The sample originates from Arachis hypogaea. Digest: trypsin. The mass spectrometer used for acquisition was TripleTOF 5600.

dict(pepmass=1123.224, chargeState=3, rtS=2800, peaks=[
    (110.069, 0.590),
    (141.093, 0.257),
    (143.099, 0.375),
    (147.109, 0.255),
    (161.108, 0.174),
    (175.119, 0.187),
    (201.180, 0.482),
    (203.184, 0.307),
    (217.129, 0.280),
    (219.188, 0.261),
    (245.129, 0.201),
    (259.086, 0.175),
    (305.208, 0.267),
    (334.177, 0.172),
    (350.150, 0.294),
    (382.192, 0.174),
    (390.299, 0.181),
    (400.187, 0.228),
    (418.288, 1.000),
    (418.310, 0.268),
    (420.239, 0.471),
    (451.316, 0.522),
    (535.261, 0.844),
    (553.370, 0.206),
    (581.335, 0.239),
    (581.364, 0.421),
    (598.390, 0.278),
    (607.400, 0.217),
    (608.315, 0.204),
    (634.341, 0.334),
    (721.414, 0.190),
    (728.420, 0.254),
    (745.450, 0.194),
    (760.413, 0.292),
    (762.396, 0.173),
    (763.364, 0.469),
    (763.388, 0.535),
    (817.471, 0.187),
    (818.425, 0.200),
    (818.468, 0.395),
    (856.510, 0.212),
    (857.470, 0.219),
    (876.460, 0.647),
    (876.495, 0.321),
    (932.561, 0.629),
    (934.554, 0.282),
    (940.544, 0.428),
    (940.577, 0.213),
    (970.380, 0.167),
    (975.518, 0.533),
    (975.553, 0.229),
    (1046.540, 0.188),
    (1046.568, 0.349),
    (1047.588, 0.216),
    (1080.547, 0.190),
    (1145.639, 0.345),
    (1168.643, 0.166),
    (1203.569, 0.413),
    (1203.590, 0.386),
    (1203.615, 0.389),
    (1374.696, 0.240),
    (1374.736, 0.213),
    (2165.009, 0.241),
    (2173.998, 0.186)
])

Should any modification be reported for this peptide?
Yes, it has an iTRAQ 8-plex tag on the N-terminus, oxidation on M18, oxidation on M21 and an iTRAQ 8-plex tag on K23.

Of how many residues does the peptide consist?
23 residues in total.

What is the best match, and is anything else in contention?
1. (itraq8)-DDVELVAVNDPFITTDYM(ox)TYM(ox)FK(itraq8) (prob. 99%)

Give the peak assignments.
535.26: b2+, 876.46: b5+, 763.39: b4+, 975.52: b6+, 451.32: y1+, 420.24: b1+, 581.36: y2-NH3+, 1046.57: b7+, 1145.64: b8+, 634.34: b3+, 598.39: y2+, 1374.70: b10+

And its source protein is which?
Glyceraldehyde-3-phosphate dehydrogenase (Ahy_B08g088981, A0A444XWG6), residues 26 to 48; it is shared, with other genes numbering 1.

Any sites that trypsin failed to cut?
No missed cleavages.

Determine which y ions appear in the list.
y1 and y2.

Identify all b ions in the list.
b1, b2, b3, b4, b5, b6, b7, b8 and b10.